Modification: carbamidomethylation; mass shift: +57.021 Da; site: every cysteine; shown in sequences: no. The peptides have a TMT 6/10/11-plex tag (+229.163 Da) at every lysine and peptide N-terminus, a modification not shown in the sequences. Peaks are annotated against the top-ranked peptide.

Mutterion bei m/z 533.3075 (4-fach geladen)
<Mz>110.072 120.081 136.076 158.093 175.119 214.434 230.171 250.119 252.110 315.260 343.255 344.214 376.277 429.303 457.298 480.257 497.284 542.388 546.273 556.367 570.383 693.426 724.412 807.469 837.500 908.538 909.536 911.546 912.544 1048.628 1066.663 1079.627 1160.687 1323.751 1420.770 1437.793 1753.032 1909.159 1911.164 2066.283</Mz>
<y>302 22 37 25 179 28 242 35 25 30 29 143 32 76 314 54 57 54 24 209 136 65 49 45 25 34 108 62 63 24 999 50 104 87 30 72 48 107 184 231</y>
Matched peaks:
| m/z | ion |
|---|---|
| 175.119 | y1 +R |
| 1160.687 | y8 |
| 1323.751 | y9 +Y |
| 1437.793 | y10 +N |
| 344.214 | b1 +N |
| 457.298 | b2 +I |
| 556.367 | b3 +V |
| 693.426 | b4 +H |
| 807.469 | b5 +N |
| 158.093 | y1-NH3 |
| 1420.770 | y10-NH3 |
| 429.303 | a2 |
| 110.072 | imm(H) |
| 136.076 | imm(Y) |
| 230.171 | whole tag |
Putative peptide: NIVHNYSEAEIKVR, probability 99%
Modifications: only the fixed ones
Elemental formula: C89[13C]8H158N24[15N]2O27
Monoisotopic mass: 2129.1999 Da
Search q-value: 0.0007
Order not fixed by the main ion series: S7-V13

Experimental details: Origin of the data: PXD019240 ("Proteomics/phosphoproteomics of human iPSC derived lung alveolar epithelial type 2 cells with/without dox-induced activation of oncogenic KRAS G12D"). The sample derives from Homo sapiens. Experimental condition: strain: iPSC line with NKX2-1 GFP and SFTPC tdTomato reporters; material: iPSC-derived alveolar epithelial type 2 cells; genotype: doxycycline-inducible KRAS G12D in AAVS1; extract: whole proteome; tmt mix: doxycycline vs vehicle. Digestion was done with trypsin. What were the spectra measured on? Q Exactive HF-X. The peak lists were processed by MaxQuant, which moves fragments of known charge to their 1+ m/z.